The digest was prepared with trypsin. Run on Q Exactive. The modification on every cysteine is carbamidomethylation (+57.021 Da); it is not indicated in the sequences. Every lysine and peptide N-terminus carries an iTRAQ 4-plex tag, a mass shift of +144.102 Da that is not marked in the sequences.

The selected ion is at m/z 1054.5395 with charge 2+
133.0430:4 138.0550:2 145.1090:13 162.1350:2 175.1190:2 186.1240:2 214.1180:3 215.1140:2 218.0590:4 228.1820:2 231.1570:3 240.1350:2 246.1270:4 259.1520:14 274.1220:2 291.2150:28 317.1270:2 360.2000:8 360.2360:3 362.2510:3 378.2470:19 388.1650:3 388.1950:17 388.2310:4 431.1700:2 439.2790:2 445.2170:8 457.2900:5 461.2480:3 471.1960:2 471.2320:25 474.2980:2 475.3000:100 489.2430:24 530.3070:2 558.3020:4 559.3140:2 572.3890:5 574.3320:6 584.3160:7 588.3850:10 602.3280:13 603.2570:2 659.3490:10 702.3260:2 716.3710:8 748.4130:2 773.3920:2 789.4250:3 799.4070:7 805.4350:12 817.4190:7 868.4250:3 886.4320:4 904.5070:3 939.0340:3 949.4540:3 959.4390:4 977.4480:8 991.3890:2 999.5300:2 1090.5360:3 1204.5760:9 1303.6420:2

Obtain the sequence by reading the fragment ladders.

Precursor m/z 1054.5395, charge 2+, neutral mass 2107.064 Da.

In the y series, reading runs from the C-terminus and begins at water plus a proton (19.018):
y1 291.2150: +272.1972 = K(+144.10)
y2 378.2470: +87.0320 = S
y3 475.3000: +97.0530 = P
y4 588.3850: +113.0850 = L/I
y5 748.4130: +160.0280 = C(+57.02)
y6 805.4350: +57.0220 = G
y7 904.5070: +99.0720 = V
Delta (MH+ - last y): 1203.56 = residues left unassigned

b series from the N-terminal end, starting value H+ (1.007):
b1 259.1520: +258.1447 = N with the terminal +144.10
b2 388.1950: +129.0430 = E
b3 489.2430: +101.0480 = T
b4 602.3280: +113.0850 = L/I
b5 659.3490: +57.0210 = G
b6 716.3710: +57.0220 = G
b7 817.4190: +101.0480 = T
b8 977.4480: +160.0290 = C(+57.02)
b9 1090.5360: +113.0880 = L/I
b10 1204.5760: +114.0400 = N
b11 1303.6420: +99.0660 = V

Matched peptide: NETLGGTCLNVGCIPSK. Calculated mass: 2107.065 Da. Note that the steps do not separate L from I.

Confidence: 99%
Labelled peaks:
133.04,imm C(cam)
145.11,cleaved tag
186.12,internal NV-CO
214.12,internal NV
218.06,internal GC
231.16,a1+
246.13,internal CL-CO
259.15,b1+
274.12,internal CL
291.22,y1+
317.13,internal VGC
360.20,a2+
360.24,y2-H2O+
378.25,y2+
388.17,internal CLN
388.20,b2+
431.17,internal NVGC
457.29,y3-H2O+
461.25,a3+
471.23,b3-H2O+
475.30,y3+
489.24,b3+
574.33,a4+
584.32,b4-H2O+
588.39,y4+
602.33,b4+
659.35,b5+
716.37,b6+
748.41,y5+
789.43,a7+
799.41,b7-H2O+
805.44,y6+
817.42,b7+
904.51,y7+
949.45,a8+
959.44,b8-H2O+
977.45,b8+
1090.54,b9+
1204.58,b10+
1303.64,b11+